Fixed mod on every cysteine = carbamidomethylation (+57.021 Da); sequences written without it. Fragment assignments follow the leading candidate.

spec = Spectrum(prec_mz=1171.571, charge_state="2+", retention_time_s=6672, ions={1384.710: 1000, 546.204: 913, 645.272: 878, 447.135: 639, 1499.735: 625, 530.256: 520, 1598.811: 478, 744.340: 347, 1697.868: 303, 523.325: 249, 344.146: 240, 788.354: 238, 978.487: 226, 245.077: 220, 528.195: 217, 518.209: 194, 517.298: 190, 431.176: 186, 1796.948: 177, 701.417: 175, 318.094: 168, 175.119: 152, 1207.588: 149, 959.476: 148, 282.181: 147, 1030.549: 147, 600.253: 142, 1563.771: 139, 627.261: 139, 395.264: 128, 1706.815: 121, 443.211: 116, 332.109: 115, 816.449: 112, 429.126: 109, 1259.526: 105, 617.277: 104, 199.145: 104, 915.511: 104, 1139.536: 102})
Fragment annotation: 517.30 y5 | 701.42 y7 | 816.45 y8 | 915.51 y9 | 1030.55 y10 | 1384.71 y13 | 1499.74 y14 | 1598.81 y15 | 1697.87 y16 | 1796.95 y17 | 318.09 b3 | 447.14 b4 | 546.20 b5 | 645.27 b6 | 744.34 b7 | 429.13 b4-H2O | 528.20 b5-H2O | 627.26 b6-H2O | 518.21 a5 | 617.28 a6 | 199.15 internal-VV | 245.08 internal-DE | 332.11 internal-SDE | 344.15 internal-DEV | 431.18 internal-SDEV | 443.21 internal-DEVV
Likeliest peptide: DSDEVVVVDPAWDVDAIAEAVK
Probability: 0.99
PTMs: none
Chemical formula: C103H160N24O38
Calculated monoisotopic mass: 2341.1325 Da
Intensity explained: 76%
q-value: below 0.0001
Taxon: Myxococcus xanthus
Observed mass: 2341.127 Da

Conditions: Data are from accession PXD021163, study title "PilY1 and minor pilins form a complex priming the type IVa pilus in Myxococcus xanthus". The sample under study is from Myxococcus xanthus DK 1622. The study asks how PilY1 and four minor pilins contribute to type IVa pilus extension in Myxococcus xanthus. Label-free proteomics was used on whole-cell extracts of cells grown on CTT agar and on pull-downs of tagged PilY1.3 or PilW3 against tagged GFP controls, to find interaction partners within the pilus machine. Experimental condition: strain: DK1622 derivative. Cleaved with trypsin. The spectra were recorded on Q Exactive.